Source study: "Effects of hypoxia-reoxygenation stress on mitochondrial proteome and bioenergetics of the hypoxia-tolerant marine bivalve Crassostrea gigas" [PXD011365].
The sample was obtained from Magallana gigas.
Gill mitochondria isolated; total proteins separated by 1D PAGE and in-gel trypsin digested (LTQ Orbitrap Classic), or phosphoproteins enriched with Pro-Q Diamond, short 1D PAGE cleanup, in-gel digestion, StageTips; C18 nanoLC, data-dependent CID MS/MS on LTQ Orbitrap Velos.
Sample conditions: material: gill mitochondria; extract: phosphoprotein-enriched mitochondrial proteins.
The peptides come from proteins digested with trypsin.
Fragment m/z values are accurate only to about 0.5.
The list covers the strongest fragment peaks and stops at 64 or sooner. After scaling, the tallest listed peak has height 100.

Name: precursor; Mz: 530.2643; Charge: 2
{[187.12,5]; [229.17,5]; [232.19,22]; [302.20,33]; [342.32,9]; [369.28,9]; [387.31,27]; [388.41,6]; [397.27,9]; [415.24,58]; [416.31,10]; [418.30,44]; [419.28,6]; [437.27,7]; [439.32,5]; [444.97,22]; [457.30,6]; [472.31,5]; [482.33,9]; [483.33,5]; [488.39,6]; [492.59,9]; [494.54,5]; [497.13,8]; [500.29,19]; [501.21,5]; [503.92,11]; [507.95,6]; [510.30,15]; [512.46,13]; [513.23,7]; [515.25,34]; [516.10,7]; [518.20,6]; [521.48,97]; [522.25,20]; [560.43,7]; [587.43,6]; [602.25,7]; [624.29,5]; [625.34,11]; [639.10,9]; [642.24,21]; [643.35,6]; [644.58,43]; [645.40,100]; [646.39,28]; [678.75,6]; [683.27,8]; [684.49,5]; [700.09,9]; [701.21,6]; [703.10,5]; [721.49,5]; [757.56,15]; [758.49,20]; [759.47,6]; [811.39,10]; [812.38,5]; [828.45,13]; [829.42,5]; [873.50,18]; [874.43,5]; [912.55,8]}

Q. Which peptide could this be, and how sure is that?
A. {"ADDLLNWGR": "99%"}

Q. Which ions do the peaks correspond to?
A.
232.19 → y2
418.30 → y3
645.40 → y5
758.49 → y6
873.50 → y7
437.27 → y7^2
187.12 → b2
302.20 → b3
415.24 → b4
642.24 → b6
828.45 → b7
515.25 → y4-17
397.27 → b4-18
510.30 → b5-18
624.29 → b6-18
625.34 → b6-17
811.39 → b7-17
500.29 → a5
521.48 → parent-18^2
416.31 → b4 isotope
419.28 → y3 isotope
516.10 → y4-17 isotope
643.35 → b6 isotope
646.39 → y5 isotope
759.47 → y6 isotope
812.38 → b7-17 isotope
829.42 → b7 isotope
874.43 → y7 isotope